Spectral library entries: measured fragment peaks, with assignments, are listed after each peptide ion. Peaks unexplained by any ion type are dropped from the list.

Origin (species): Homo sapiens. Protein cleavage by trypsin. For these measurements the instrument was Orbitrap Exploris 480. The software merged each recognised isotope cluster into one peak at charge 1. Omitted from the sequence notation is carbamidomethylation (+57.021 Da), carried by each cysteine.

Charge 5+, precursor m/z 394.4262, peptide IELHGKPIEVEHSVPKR
175.120, int 2232 "y1"
197.129, int 2028 "internal-VP"
200.638, int 817 "y3++"
215.140, int 2041 "a2"
225.124, int 841 "b2-H2O"
400.269, int 3916 "y3"
586.372, int 1003 "y5"
951.539, int 1363 "y8"
1080.585, int 1602 "y9"
1290.726, int 3170 "y11"
1594.890, int 1535 "y14-H2O"
1612.900, int 5627 "y14"
1725.985, int 2901 "y15"
1837.016, int 10000 "y16-H2O"
1855.027, int 4006 "y16"
Confidence: near certain, 99%